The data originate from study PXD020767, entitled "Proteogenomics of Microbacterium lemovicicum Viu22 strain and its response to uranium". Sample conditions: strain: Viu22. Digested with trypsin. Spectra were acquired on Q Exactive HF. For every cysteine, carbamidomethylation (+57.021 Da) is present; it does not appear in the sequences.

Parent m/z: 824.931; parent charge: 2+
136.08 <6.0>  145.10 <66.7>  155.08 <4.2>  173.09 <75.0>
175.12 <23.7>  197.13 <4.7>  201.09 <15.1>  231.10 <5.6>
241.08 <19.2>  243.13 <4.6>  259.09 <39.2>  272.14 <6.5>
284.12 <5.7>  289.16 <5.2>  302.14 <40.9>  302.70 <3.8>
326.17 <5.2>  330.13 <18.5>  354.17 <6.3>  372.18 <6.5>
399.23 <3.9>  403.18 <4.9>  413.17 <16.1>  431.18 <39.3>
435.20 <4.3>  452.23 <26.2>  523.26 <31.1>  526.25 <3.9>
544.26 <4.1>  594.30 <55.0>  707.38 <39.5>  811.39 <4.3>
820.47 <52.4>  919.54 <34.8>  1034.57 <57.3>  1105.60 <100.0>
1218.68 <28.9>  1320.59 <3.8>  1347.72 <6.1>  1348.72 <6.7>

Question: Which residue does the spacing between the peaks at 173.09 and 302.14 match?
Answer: Peak-to-peak difference 129.05; matches glutamate (E), residue mass 129.04.

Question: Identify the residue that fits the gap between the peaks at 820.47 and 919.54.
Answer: The separation is 99.07, consistent with valine (V) at residue mass 99.07.

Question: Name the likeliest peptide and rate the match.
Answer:
1. TAEEIADVLLAAYNR	very high

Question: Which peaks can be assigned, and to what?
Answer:
mz,ion
175.12,y(1)
289.16,y(2)
452.23,y(3)
523.26,y(4)
594.30,y(5)
707.38,y(6)
820.47,y(7)
919.54,y(8)
1034.57,y(9)
1105.60,y(10)
1218.68,y(11)
1347.72,y(12)
173.09,b(2)
302.14,b(3)
431.18,b(4)
544.26,b(5)
272.14,y(2)-NH3
435.20,y(3)-NH3
155.08,b(2)-H2O
284.12,b(3)-H2O
413.17,b(4)-H2O
526.25,b(5)-H2O
811.39,b(8)-H2O
145.10,a(2)
403.18,a(4)
201.09,int(AE)
231.10,int(EE-CO)
241.08,int(EE-H2O)
243.13,int(EI)
259.09,int(EE)
330.13,int(AEE)
354.17,int(EEI-H2O)
372.18,int(EEI)
399.23,int(IADV)
136.08,Y immonium
1348.72,y(12) iso1

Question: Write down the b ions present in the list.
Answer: b2, b3, b4 and b5.

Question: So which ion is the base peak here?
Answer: The m/z 1105.60 peak is y(10), meaning the last 10 residues (ADVLLAAYNR), charge 1+.

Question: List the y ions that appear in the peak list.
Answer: y1, y2, y3, y4, y5, y6, y7, y8, y9, y10, y11 and y12.